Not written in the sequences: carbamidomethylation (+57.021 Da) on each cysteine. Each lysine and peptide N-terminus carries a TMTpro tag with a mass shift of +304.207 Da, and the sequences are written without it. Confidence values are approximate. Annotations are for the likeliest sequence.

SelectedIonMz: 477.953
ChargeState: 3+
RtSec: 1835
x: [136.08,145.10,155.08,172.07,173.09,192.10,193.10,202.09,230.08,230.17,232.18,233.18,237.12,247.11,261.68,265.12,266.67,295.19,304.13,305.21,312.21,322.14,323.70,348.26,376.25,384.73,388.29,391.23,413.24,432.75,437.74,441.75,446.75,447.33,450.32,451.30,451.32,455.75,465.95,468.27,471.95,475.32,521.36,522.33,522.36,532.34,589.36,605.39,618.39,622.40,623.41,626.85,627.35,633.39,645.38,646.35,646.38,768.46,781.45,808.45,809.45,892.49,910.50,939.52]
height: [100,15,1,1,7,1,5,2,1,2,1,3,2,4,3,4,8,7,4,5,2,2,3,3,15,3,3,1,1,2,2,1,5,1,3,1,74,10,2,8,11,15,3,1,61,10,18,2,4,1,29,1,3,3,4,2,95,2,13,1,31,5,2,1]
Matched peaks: 451.32 is y1 +K; 522.36 is y2 +A; 261.68 is y2++; 623.41 is y3 +T; 312.21 is y3++; 376.25 is b1 +A; 475.32 is b2 +V; 532.34 is b3 +G; 589.36 is b4 +G; 646.38 is b5 +G; 809.45 is b6 +Y; 910.50 is b7 +T; 605.39 is y3-H2O; 768.46 is y4-H2O; 384.73 is y4-H2O++; 413.24 is y5-H2O++; 441.75 is y6-H2O++; 939.52 is y7-H2O; 892.49 is b7-H2O; 348.26 is a1; 447.33 is a2; 618.39 is a5; 781.45 is a6; 471.95 is p-H2O+++; 145.10 is TA-CO internal; 155.08 is TA-H2O internal; 172.07 is GGG internal; 173.09 is TA internal; 237.12 is YT-CO internal; 247.11 is YT-H2O internal; 265.12 is YT internal; 304.13 is GYT-H2O internal; 322.14 is GYT internal; 136.08 is immonium Y; 305.21 is intact tag
Likeliest peptide: AVGGGYTAK - 99%
PTMs: only the fixed ones
Formula: C52[13C]14H108N12[15N]4O18
Matched intensity: 86%
Cleavages seen: 8 of 8
Peptide ends: one end was not made by the enzyme

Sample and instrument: The sample originates from Mus musculus. Recorded for this sample: extract: streptavidin-enriched biotinylated proteins; fraction: fraction 8. Proteins were subjected to digestion with trypsin. Tandem mass spectra were obtained by HCD.